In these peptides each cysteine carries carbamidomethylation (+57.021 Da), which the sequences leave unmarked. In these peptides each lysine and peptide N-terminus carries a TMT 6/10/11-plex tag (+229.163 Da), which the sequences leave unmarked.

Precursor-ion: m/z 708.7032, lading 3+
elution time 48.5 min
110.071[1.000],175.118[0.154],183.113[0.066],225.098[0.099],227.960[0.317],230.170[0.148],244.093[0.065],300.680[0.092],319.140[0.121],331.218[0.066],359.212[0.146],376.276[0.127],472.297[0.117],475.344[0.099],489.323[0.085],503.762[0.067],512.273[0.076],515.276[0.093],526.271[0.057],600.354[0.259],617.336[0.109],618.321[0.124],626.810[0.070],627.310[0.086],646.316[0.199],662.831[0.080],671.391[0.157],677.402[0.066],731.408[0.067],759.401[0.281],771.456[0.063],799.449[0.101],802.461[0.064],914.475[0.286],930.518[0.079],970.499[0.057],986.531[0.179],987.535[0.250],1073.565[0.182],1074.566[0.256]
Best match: ELQAQDHSGGAALSNLQR
Match confidence: 99%
Close rivals: none
Elemental formula: C85[13C]4H147N28[15N]O31 | Calculated monoisotopic mass: 2123.0922 Da | Precursor mass error: -2.1 ppm | Intensity explained: 56% | Cleavages seen: 11 of 17 | Residues the ladder does not order: A11-L13, S14-Q17
Fragment annotation: y1 at 175.118; y5 at 617.336; y10 at 986.531; y11 at 1073.565; b1 at 359.212; b2 at 472.297; b3 at 600.354; b4 at 671.391; b5 at 799.449; b6 at 914.475; b7++ at 526.271; b10++ at 626.810; a1 at 331.218; a5 at 771.456; internal HS at 225.098; internal QD at 244.093; imm(H) at 110.071; whole tag at 230.170; b10++ iso1 at 627.310

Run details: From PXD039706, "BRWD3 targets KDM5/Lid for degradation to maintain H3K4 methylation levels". Sample from Drosophila melanogaster. Experimental condition: material: embryos; time: 18-24 h after egg laying; extract: anti-HA immunoprecipitation; mixed conditions: BRWD3-HA IP and Oregon-R control IP, 3 replicates each. Enzymatic digestion was performed using trypsin. Precursors were fragmented using HCD; instrument: Orbitrap Fusion.